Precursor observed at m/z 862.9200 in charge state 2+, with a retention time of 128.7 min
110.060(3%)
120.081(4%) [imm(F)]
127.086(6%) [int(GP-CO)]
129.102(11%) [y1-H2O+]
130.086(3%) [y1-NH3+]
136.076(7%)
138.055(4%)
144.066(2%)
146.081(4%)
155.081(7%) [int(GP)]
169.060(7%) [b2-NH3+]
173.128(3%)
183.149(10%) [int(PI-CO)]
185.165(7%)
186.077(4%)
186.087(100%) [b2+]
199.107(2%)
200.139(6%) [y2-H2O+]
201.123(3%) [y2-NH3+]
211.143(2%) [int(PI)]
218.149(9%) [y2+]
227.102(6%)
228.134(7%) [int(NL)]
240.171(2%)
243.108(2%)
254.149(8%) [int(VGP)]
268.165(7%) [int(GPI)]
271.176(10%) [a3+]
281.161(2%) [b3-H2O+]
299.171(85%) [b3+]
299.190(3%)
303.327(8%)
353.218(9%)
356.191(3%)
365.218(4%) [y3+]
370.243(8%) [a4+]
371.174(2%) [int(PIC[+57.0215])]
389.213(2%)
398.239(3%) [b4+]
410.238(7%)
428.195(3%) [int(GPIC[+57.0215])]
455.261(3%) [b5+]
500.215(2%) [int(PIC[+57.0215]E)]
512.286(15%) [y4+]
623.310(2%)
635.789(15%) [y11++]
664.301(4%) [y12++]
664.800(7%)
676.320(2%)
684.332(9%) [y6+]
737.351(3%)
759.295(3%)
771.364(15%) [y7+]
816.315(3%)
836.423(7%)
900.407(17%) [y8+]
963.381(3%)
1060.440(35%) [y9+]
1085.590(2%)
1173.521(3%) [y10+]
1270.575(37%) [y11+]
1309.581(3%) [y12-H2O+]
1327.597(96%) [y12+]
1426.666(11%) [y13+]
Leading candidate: ANLVGPIC[+57.0215]ESGDFFAK (high)
Modified residues: carbamidomethylation on C8
Chemical formula: C77H117N19O24S
Matched intensity: 84%
Neutral mass: 1723.825 Da

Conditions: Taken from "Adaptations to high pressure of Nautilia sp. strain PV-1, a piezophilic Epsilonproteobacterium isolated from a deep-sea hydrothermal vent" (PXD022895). Sampled organism(s): Nautilia sp. PV-1. The sample: strain: PV-1; material: cells; genome: NZ_CP026530. Digestion of the proteins employed trypsin. Run on Q Exactive HF.